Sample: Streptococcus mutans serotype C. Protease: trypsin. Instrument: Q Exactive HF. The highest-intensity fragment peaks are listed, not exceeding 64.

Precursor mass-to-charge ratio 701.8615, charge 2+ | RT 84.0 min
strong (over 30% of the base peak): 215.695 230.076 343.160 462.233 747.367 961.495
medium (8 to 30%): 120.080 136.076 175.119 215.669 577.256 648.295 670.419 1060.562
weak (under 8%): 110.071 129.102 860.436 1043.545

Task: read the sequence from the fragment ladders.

The precursor m/z of 701.8615 at charge 2+ translates to a neutral mass of 1401.708 Da.

y series (read from the C-terminus; start 19.018, water plus a proton):
y1 175.119: +156.101 = R
y? 462.233: +287.114 = a gap (could be T + W, in either order)
y? 577.256: +115.023 = D
y? 648.295: +71.039 = A
y? 747.367: +99.072 = V
y? 860.436: +113.069 = L/I
y? 961.495: +101.059 = T
y? 1060.562: +99.067 = V
MH+ - last y ion: 342.15 = a gap, left open

The b ions, taken from the N-terminus, build up from a proton (1.007):
b2 230.076: +229.069 = a gap (could be D + N, in either order)
b3 343.160: +113.084 = L/I

Sequence with mass gaps: [gap 229.069]LVTLVAD[gap 287.114]R. L = Leu or Ile.

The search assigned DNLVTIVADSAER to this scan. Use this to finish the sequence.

229.069 = DN (calculated 229.070)
287.114 = SAE (calculated 287.112)
The whole peptide comes to 1401.710 Da, against 1401.708 measured.

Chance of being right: 0.99
Interpreted peaks:
- y1, 175.119
- y4, 462.233
- y5, 577.256
- y6, 648.295
- y7, 747.367
- y8, 860.436
- y9, 961.495
- y10, 1060.562
- b2, 230.076
- b3, 343.160
- y10-NH3, 1043.545